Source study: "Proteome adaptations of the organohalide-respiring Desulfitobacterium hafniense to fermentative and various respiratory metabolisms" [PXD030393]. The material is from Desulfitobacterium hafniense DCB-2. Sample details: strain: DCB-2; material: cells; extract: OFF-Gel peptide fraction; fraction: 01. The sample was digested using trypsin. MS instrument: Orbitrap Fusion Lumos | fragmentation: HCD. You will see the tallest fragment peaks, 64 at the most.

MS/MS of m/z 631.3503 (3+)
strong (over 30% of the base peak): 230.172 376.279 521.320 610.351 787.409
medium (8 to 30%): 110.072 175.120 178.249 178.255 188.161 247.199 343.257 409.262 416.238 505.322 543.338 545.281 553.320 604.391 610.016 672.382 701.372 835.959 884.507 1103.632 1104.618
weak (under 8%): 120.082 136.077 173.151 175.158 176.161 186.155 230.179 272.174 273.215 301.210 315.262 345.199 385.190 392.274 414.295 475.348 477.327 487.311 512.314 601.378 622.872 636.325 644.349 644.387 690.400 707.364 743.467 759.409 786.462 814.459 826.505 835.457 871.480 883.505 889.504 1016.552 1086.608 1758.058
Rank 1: [TMT6plex]-LAEEDPTM[Oxidation]RVEK[TMT6plex]
Confidence in the match: 0.99
Precursor mass error: +8.7 ppm
Cleavages seen: 8 of 11
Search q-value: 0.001
Organism: Desulfitobacterium hafniense
Precursor neutral mass: 1891.029 Da
Ions assigned: 230.172 = whole tag; 521.320 = y7-CH4SO++; 787.409 = b5; 376.279 = y1; 553.320 = y7++; 343.257 = b1; 543.338 = b3; 610.016 = precursor-CH4SO+++; 505.322 = y2; 672.382 = b4; 604.391 = y3; 315.262 = a1; 414.295 = b2; 644.387 = a4; 487.311 = y2-H2O; 743.467 = y4-NH3